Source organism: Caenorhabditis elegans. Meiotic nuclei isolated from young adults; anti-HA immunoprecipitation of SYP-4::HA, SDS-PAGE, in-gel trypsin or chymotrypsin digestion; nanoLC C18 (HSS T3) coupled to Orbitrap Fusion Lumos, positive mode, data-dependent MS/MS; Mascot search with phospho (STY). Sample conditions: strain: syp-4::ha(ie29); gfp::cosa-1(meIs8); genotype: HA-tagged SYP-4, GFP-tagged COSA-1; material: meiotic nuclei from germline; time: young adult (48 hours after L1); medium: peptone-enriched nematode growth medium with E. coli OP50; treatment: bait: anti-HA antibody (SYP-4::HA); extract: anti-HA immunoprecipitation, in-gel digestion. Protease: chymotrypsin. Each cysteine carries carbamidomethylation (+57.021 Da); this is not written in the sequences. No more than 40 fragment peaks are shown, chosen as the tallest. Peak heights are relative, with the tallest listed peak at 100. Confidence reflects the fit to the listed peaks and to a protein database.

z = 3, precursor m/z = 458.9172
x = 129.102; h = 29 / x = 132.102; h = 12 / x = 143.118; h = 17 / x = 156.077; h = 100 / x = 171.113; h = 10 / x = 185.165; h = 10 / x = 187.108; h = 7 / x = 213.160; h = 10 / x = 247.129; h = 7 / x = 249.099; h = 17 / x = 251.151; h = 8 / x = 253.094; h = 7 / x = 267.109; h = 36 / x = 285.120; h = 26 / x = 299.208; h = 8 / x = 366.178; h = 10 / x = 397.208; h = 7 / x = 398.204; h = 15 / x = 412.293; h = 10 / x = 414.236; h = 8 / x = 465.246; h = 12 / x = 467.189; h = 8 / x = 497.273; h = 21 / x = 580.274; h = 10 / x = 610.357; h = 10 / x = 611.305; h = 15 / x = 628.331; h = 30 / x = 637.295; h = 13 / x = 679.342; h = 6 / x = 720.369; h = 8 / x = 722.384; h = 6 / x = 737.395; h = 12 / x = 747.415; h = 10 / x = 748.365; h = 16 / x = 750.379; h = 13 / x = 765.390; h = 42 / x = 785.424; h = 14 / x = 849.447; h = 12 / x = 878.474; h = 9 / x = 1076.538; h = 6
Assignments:
int. GL-CO 143.118
y1 156.077
int. GL 171.113
int. LV-CO 185.165
int. LV 213.160
int. HL 251.151
int. DH 253.094
y2-H2O 267.109
y2 285.120
b3 299.208
int. DHL 366.178
b4-NH3 397.208
y3 398.204
b4 414.236
int. VDHL 465.246
int. DVDH 467.189
y4 497.273
y5 610.357
b6-NH3 611.305
b6 628.331
a7 737.395
y6 747.415
b7-NH3 748.365
b7 765.390
b8 878.474
y9 1076.538
Possible sequences:
1) KGLDVDHLVIEH [very strong]
Molecular formula: C61H99N17O19
Precursor mass error: -0.4 ppm
Backbone bonds with an ion: 8 of 11
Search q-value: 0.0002
From protein: Large ribosomal subunit protein uL22 (rpl-17, Q9BL19)
Protein's organism: Caenorhabditis elegans
Neutral mass: 1373.730 Da
Order taken from the database: K1-L3, V5-D6